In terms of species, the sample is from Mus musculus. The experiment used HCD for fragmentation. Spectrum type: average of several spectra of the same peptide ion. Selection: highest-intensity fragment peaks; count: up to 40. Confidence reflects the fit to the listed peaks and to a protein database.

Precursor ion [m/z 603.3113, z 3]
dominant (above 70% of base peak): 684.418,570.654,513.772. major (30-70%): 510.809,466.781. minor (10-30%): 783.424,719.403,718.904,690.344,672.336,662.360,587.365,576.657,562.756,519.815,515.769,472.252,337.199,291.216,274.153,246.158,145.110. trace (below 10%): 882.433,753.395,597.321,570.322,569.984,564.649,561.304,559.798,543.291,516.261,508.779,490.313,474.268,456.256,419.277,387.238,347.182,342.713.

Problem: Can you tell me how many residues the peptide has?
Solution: Residue count: 13.

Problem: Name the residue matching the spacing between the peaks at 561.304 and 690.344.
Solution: The residue mass of glutamate (E) is 129.043, which matches the gap of 129.040.

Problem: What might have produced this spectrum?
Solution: [iTRAQ4plex]-ELSSEPRT[Phospho]PPAQK[iTRAQ4plex] [very strong, 99%]

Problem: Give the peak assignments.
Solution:
145.110: tag ion
246.158: a1
274.153: b1
291.216: y1
342.713: y5++
387.238: b2
419.277: y2
456.256: b3-H2O
472.252: b7++
474.268: b3
490.313: y3
510.809: y8-H3PO4++
513.772: b8-H3PO4++
543.291: b4-H2O
559.798: y8++
561.304: b4
562.756: b8++
570.654: parent-H3PO4+++
587.365: y4
662.360: y11-H3PO4++
672.336: b5-H2O
684.418: y5
690.344: b5
718.904: y12-H3PO4++
719.403: y12-H3PO4++ 13C

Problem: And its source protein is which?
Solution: Microtubule-associated protein 1A (Map1a, Q9QYR6), residues 497 to 509.

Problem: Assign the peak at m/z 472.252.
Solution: m/z 472.252: b7++, the first 7 residues (ELSSEPR), charge 2+.